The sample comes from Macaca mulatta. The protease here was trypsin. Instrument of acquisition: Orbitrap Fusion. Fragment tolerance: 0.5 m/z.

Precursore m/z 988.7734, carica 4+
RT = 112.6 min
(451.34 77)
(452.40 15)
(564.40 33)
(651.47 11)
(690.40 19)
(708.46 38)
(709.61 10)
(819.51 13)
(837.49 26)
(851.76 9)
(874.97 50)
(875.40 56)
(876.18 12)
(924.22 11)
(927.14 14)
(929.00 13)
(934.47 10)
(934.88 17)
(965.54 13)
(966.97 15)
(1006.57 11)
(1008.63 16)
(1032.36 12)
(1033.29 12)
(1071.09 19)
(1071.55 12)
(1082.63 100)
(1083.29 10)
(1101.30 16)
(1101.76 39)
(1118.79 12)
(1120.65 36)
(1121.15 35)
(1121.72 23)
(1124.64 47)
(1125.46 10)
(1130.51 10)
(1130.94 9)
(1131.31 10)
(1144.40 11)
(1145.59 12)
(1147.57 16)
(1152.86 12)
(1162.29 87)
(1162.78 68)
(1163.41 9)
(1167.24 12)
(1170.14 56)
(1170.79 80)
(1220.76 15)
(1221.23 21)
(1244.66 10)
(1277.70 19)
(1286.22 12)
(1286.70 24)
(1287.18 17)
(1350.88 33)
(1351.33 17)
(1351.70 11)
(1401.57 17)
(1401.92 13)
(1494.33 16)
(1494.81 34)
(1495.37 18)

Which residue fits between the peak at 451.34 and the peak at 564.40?
The gap amounts to 113.06; the matching residue is leucine or isoleucine (L/I) at residue mass 113.08.

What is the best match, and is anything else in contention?
[+304.2071]-M[+15.9949]LLADQGQSWK[+304.2071]EEVVTMETWQEGSLK[+304.2071]
Assignment confidence: 98%

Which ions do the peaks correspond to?
451.34  y1
564.40  y2
651.47  y3
708.46  y4
837.49  y5
965.54  y6
1006.57  b12(2+)
1071.09  b13(2+)
1120.65  b14(2+)
1170.14  b15(2+)
1220.76  b16(2+)
1286.22  b17(2+)
1350.88  b18(2+)
1401.57  b19(2+)
1494.33  b20(2+)
690.40  y4-18
819.51  y5-18
709.61  y4 M+1

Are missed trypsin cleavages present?
The count is 1, after K11.

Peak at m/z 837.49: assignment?
At m/z 837.49: y5, corresponding to the last 5 residues (EGSLK), charge 1+.

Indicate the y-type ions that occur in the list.
y1, y2, y3, y4, y5 and y6.

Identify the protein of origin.
Glutathione S-transferase P (GSTP1, Q28514), residues 20 to 45 (other genes whose proteins hold it: 1).